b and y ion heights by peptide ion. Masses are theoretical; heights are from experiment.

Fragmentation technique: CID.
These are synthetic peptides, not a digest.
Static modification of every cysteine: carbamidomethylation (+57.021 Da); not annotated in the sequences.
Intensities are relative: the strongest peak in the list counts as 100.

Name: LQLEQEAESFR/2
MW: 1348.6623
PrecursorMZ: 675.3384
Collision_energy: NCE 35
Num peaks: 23
242.1499 28 b2
305.1532 1 y5(2+)
322.1874 7 y2
355.2340 13 b3
409.2194 31 y3
433.7038 1 y7(2+)
484.2766 11 b4
498.2251 1 y8(2+)
538.2620 22 y4
554.7671 8 y9(2+)
609.2991 30 y5
612.3351 8 b5
618.7964 10 y10(2+)
738.3417 24 y6
741.3777 9 b6
812.4149 9 b7
866.4003 40 y7
941.4575 14 b8
995.4429 44 y8
1028.4895 5 b9
1108.5270 100 y9
1175.5579 3 b10
1236.5854 1 y10

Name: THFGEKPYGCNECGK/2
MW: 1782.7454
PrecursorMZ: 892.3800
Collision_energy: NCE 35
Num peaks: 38
364.1649 7 y3
386.1823 16 b3
399.2007 1 b7(2+)
412.6549 1 y7(2+)
443.2037 3 b4
493.2075 2 y4
494.1866 1 y8(2+)
509.2431 1 b9(2+)
542.7130 1 y9(2+)
572.2463 24 b5
589.2584 1 b10(2+)
606.7604 2 y10(2+)
607.2504 5 y5
646.2798 1 b11(2+)
671.2817 1 y11(2+)
699.7925 1 y12(2+)
700.3413 28 b6
710.8011 3 b12(2+)
767.2811 4 y6
773.3267 50 y13(2+)
790.8165 5 b13(2+)
797.3940 2 b7
819.3272 7 b14(2+)
824.3026 19 y7
841.8561 9 y14(2+)
960.4574 8 b8
987.3659 5 y8
1017.4789 3 b9
1084.4187 100 y9
1177.5095 4 b10
1212.5135 23 y10
1291.5525 5 b11
1341.5562 3 y11
1398.5776 24 y12
1420.5950 10 b12
1545.6461 20 y13
1580.6257 3 b13
1637.6471 1 b14

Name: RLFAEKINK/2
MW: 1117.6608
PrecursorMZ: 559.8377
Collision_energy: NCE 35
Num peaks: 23
251.6710 1 y4(2+)
261.1557 44 y2
270.1924 4 b2
309.1739 1 b5(2+)
316.1923 1 y5(2+)
351.7109 1 y6(2+)
373.2214 2 b6(2+)
374.2398 26 y3
417.2609 11 b3
425.2451 1 y7(2+)
429.7634 31 b7(2+)
481.7871 4 y8(2+)
486.7849 32 b8(2+)
488.2980 19 b4
502.3347 30 y4
617.3406 85 b5
631.3774 3 y5
702.4145 5 y6
745.4355 77 b6
849.4828 4 y7
858.5196 100 b7
962.5670 9 y8
972.5625 37 b8

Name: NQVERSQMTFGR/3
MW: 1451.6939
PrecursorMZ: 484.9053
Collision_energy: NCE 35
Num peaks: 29
175.1190 2 y1
190.1080 2 y3(2+)
232.1404 1 y2
240.6319 1 y4(2+)
243.1088 19 b2
306.1521 1 y5(2+)
314.1641 1 b5(2+)
342.1772 8 b3
370.1814 1 y6(2+)
379.2088 5 y3
413.6974 4 y7(2+)
421.7094 9 b7(2+)
471.2198 3 b4
480.2565 9 y4
491.7480 4 y8(2+)
537.7535 7 b9(2+)
556.2693 30 y9(2+)
605.8035 100 y10(2+)
611.2877 10 b10(2+)
611.2970 10 y5
627.3209 6 b5
639.7984 1 b11(2+)
669.8328 2 y11(2+)
714.3529 1 b6
739.3556 1 y6
826.3876 1 y7
842.4115 1 b7
973.4520 1 b8
1210.5997 1 y10

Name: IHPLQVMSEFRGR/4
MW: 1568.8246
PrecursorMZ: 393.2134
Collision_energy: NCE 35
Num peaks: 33
130.0854 1 y3(3+)
175.1190 2 y1
179.1082 1 y4(3+)
222.1224 1 y5(3+)
231.1472 1 b4(2+)
232.1404 1 y2
251.1330 4 y6(3+)
251.1503 4 b2
268.1586 4 y4(2+)
295.1765 47 b5(2+)
327.8360 11 y8(3+)
344.7107 20 b6(2+)
348.2030 1 b3
376.1959 37 y6(2+)
388.2415 1 y3
410.2309 6 b7(2+)
440.5678 7 y11(3+)
441.7162 49 y7(2+)
446.9044 2 b11(3+)
453.7469 2 b8(2+)
461.2871 4 b4
486.2541 3 y12(3+)
491.2504 100 y8(2+)
518.2682 1 b9(2+)
535.3099 1 y4
555.2797 2 y9(2+)
589.3456 13 b5
660.3481 1 y11(2+)
688.4141 6 b6
698.3637 1 b12(2+)
751.3846 1 y6
819.4545 1 b7
906.4866 1 b8

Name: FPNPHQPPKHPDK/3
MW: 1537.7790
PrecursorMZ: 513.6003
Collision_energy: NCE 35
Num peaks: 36
147.1128 1 y1
180.0999 1 y3(2+)
245.1284 12 b2
248.6293 1 y4(2+)
262.1397 1 y2
297.1452 2 b5(2+)
359.1714 21 b3
359.1925 21 y3
361.1745 19 b6(2+)
361.2032 19 y6(2+)
409.7008 26 b7(2+)
409.7296 26 y7(2+)
456.2242 5 b4
473.7589 2 y8(2+)
496.2514 13 y4
522.2747 2 b9(2+)
542.2883 37 y9(2+)
590.8041 100 b10(2+)
590.8147 100 y10(2+)
593.2831 10 b5
624.3464 3 y5
639.3306 10 b11(2+)
647.8362 51 y11(2+)
696.3625 95 y12(2+)
696.8440 95 b12(2+)
721.3416 19 b6
721.3992 19 y6
818.3944 23 b7
818.4519 23 y7
915.4471 1 b8
946.5105 1 y8
1043.5421 1 b9
1083.5695 1 y9
1180.6011 1 b10
1180.6222 1 y10
1294.6650 1 y11

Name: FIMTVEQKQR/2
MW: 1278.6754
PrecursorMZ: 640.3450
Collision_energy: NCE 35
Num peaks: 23
261.1598 23 b2
303.1775 22 y2
344.6905 1 y5(2+)
392.2002 4 b3
394.2247 5 y6(2+)
431.2725 17 y3
444.7485 25 y7(2+)
489.2599 1 b8(2+)
493.2479 13 b4
510.2688 100 y8(2+)
553.2892 5 b9(2+)
559.3311 40 y4
566.8108 33 y9(2+)
592.3163 12 b5
688.3737 73 y5
721.3589 5 b6
787.4421 41 y6
849.4175 3 b7
888.4897 65 y7
977.5125 5 b8
1019.5302 64 y8
1105.5710 10 b9
1132.6143 10 y9

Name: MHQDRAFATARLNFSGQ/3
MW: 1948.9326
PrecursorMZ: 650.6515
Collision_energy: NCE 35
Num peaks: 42
199.0863 1 b3(2+)
204.0979 3 y2
269.1067 8 b2
291.1299 4 y3
334.6503 1 b5(2+)
370.1689 1 b6(2+)
397.1653 1 b3
411.2169 1 y7(2+)
438.1983 7 y4
443.7031 6 b7(2+)
479.2216 13 b8(2+)
497.2592 1 y9(2+)
512.1922 1 b4
529.7454 4 b9(2+)
552.2413 3 y5
565.2640 5 b10(2+)
606.3120 3 y11(2+)
641.8306 7 y12(2+)
643.3146 5 b11(2+)
665.3253 2 y6
668.2933 1 b5
699.8566 13 b12(2+)
719.8811 2 y13(2+)
739.3304 2 b6
756.8781 34 b13(2+)
777.3946 4 y14(2+)
821.4265 5 y7
830.4123 60 b14(2+)
841.4239 42 y15(2+)
873.9283 63 b15(2+)
886.3988 1 b7
892.4636 4 y8
902.4390 100 b16(2+)
909.9534 9 y16(2+)
957.4360 1 b8
993.5112 4 y9
1058.4836 1 b9
1064.5483 3 y10
1129.5208 1 b10
1211.6167 1 y11
1282.6538 1 y12
1285.6218 1 b11

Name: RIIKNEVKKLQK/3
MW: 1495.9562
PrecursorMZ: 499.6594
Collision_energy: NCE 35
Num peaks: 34
147.1128 1 y1
192.1419 1 b3(2+)
256.1894 1 b4(2+)
258.6788 1 y4(2+)
270.1924 2 b2
275.1714 1 y2
313.2108 3 b5(2+)
322.7263 1 y5(2+)
372.2605 9 y6(2+)
377.7321 7 b6(2+)
383.2765 12 b3
388.2554 4 y3
427.2664 8 b7(2+)
491.3138 6 b8(2+)
493.8033 100 y8(2+)
511.3715 11 b4
516.3504 6 y4
555.3613 4 b9(2+)
557.8508 1 y9(2+)
611.9033 9 b10(2+)
614.3928 1 y10(2+)
625.4144 3 b5
644.4454 11 y5
670.9348 1 y11(2+)
675.9326 24 b11(2+)
743.5138 6 y6
754.4570 9 b6
853.5254 4 b7
872.5564 1 y7
981.6204 2 b8
986.5993 1 y8
1109.7153 1 b9
1114.6942 1 y9
1222.7994 1 b10

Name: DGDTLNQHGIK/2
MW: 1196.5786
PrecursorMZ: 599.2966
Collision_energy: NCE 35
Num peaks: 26
173.0557 1 b2
260.1969 3 y2
288.0826 8 b3
317.2183 23 y3
348.6930 2 y6(2+)
389.1303 16 b4
405.2350 4 y7(2+)
441.1910 1 b8(2+)
454.2773 24 y4
455.7589 87 y8(2+)
469.7018 1 b9(2+)
502.2144 9 b5
513.2723 22 y9(2+)
526.2438 2 b10(2+)
541.7831 100 y10(2+)
582.3358 27 y5
616.2573 2 b6
696.3787 82 y6
744.3159 5 b7
809.4628 35 y7
881.3748 18 b8
910.5105 14 y8
938.3962 7 b9
1025.5375 1 y9
1051.4803 25 b10
1082.5588 1 y10

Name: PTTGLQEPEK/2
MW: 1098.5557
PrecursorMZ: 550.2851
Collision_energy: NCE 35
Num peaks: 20
199.1077 14 b2
276.1554 1 y2
300.1554 3 b3
315.6583 1 y5(2+)
357.1768 1 b4
372.2003 1 y6(2+)
373.2082 35 y3
451.2349 4 y8(2+)
470.2609 7 b5
501.7588 5 y9(2+)
502.2508 14 y4
598.3195 5 b6
630.3093 25 y5
727.3621 20 b7
743.3934 10 y6
800.4149 39 y7
824.4149 2 b8
901.4625 100 y8
953.4575 11 b9
1002.5102 25 y9

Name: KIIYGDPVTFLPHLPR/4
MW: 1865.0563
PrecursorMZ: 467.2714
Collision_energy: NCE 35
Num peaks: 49
175.1190 1 y1
178.1388 1 b3(2+)
193.1315 1 y3(2+)
207.1273 1 y5(3+)
242.1863 1 b2
261.6610 1 y4(2+)
272.1717 1 y2
288.1812 1 b5(2+)
310.1874 2 y5(2+)
327.5274 5 y8(3+)
345.6947 4 b6(2+)
355.2704 6 b3
360.5502 1 y9(3+)
366.7294 3 y6(2+)
385.2558 3 y3
392.9011 100 y10(3+)
394.2211 14 b7(2+)
431.2434 5 y11(3+)
440.2636 8 y7(2+)
450.2506 4 y12(3+)
490.7874 64 y8(2+)
494.2791 5 b9(2+)
494.6099 5 b13(3+)
504.6050 5 y13(3+)
518.3337 4 b4
522.3147 1 y4
532.3046 1 b14(3+)
540.3217 8 y9(2+)
542.2997 1 y14(3+)
564.6555 1 b15(3+)
575.3552 3 b5
579.9944 5 y15(3+)
588.8480 15 y10(2+)
619.3674 2 y5
624.3553 1 b11(2+)
646.3615 1 y11(2+)
674.8723 1 y12(2+)
690.3821 31 b6
732.4515 1 y6
741.4112 1 b13(2+)
756.4039 1 y13(2+)
787.4349 10 b7
846.4796 1 b15(2+)
869.4880 1 y15(2+)
879.5200 1 y7
886.5033 1 b8
980.5676 1 y8
987.5510 1 b9
1344.7562 1 b12

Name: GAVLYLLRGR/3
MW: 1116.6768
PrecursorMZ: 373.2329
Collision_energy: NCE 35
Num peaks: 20
129.0659 5 b2
175.1190 1 y1
194.6244 1 y3(2+)
228.1343 9 b3
232.1404 1 y2
251.1664 2 y4(2+)
307.7085 3 y5(2+)
341.2183 5 b4
388.2415 1 y3
389.2401 29 y6(2+)
443.7791 1 b8(2+)
445.7822 45 y7(2+)
472.2898 1 b9(2+)
495.3164 100 y8(2+)
501.3256 1 y4
504.2816 1 b5
530.8349 1 y9(2+)
614.4097 1 y5
617.3657 1 b6
730.4498 1 b7